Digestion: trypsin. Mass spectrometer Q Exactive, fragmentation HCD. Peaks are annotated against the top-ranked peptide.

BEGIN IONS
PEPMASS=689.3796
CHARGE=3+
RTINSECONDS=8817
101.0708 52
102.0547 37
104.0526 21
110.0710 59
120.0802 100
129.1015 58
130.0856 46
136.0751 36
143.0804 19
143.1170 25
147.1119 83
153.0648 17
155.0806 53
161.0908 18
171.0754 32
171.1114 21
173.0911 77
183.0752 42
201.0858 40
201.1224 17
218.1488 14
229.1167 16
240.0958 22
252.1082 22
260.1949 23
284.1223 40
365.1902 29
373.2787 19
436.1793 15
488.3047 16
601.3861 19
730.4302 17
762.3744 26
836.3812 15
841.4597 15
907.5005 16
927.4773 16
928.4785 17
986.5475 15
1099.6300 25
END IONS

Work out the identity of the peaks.
y1 (147.1119), y2 (260.1949), y3 (373.2787), y4 (488.3047), y5 (601.3861), y6 (730.4302), y8 (986.5475), y9 (1099.6300), b2 (201.0858), y1-18 (129.1015), y1-17 (130.0856), y7-17 (841.4597), b2-18 (183.0752), b3-18 (284.1223), b8-18 (836.3812), a1 (102.0547), a2 (173.0911), internal-ID-28 (201.1224), internal-ID (229.1167), internal-NH (252.1082), internal-LNH (365.1902), Imm-Q (101.0708), Imm-H (110.0710)

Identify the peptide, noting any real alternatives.
EATSTLNHIIQQEIDLIK
Posterior probability: 0.99

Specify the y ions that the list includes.
y1, y2, y3, y4, y5, y6, y8 and y9.

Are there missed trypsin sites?
Zero.

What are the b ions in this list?
b2.